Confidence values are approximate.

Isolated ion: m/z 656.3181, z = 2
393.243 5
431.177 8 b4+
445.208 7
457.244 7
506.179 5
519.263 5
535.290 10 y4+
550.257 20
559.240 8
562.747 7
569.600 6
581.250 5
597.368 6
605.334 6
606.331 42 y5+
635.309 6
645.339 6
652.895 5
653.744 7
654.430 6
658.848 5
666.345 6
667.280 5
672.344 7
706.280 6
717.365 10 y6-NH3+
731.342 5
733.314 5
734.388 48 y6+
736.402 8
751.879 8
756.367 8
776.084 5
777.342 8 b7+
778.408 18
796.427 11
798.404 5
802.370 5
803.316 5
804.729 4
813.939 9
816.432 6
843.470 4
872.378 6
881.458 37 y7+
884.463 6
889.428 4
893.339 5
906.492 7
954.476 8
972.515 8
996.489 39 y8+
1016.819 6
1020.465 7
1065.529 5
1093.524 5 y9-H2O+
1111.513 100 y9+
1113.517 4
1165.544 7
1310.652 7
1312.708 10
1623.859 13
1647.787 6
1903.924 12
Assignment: SLDDFQAW[Trp->Kynurenin]LGR (confidence 0.85); alternatively none of these (confidence 0.15)
Modified residues: oxidation to kynurenine on W8; Chemical formula: C58H86N16O19; Matched intensity: 45%; Backbone bonds with an ion: 6 of 10; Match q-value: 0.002; Protein match: Spectrin beta chain, non-erythrocytic 2 (SPTBN2, O15020); Organism: Homo sapiens; Residues the ladder does not order: S1-L2, W8-R11

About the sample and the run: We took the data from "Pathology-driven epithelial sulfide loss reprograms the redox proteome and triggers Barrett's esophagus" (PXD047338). The sample is from Homo sapiens. The study examines protein persulfidation and total proteome changes in esophageal epithelium across healthy squamous, reflux-exposed (GERD) and metaplastic (Barrett's esophagus) tissue from patients. Experimental models altering hydrogen sulfide levels are also used. Conditions of this sample: material: esophageal biopsy. The digesting enzyme was trypsin. MS instrument: timsTOF Pro 2.